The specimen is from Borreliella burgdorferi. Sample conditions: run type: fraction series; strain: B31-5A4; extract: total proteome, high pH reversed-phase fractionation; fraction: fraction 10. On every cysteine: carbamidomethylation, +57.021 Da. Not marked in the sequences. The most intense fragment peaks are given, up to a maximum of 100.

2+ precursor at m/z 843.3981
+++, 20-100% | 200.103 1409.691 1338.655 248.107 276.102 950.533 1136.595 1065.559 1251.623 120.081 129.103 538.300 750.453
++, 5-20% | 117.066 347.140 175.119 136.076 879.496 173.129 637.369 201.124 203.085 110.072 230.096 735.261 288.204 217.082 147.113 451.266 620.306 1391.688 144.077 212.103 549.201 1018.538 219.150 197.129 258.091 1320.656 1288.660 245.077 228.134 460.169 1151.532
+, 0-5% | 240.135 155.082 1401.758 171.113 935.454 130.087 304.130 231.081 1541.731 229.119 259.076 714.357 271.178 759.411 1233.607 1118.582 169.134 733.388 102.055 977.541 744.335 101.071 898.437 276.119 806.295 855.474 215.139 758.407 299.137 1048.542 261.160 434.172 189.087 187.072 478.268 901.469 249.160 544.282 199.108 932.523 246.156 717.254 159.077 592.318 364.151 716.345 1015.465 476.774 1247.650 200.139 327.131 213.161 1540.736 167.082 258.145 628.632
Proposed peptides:
- [Acetyl]-SM[Oxidation]ASDADAELVSYIR [0.90]
Mods: acetylation on the N-terminus and oxidation on M2
Elemental formula: C70H112N18O28S
Calculated monoisotopic mass: 1684.7614 Da
Matched intensity: 45%
Precursor neutral mass: 1684.782 Da
Assignments: [(102.055, "a1"), (136.076, "Imm-Y"), (159.077, "int. AS"), (175.119, "y1"), (187.072, "int. DA"), (213.161, "int. LV"), (259.076, "b2-H2O"), (271.178, "y2-NH3"), (288.204, "y2"), (451.266, "y3"), (538.300, "y4"), (637.369, "y5"), (750.453, "y6"), (879.496, "y7"), (932.523, "y8-H2O"), (950.533, "y8"), (1048.542, "y9-NH3"), (1065.559, "y9"), (1118.582, "y10-H2O"), (1136.595, "y10"), (1233.607, "y11-H2O"), (1251.623, "y11"), (1320.656, "y12-H2O"), (1338.655, "y12"), (1391.688, "y13-H2O"), (1409.691, "y13")]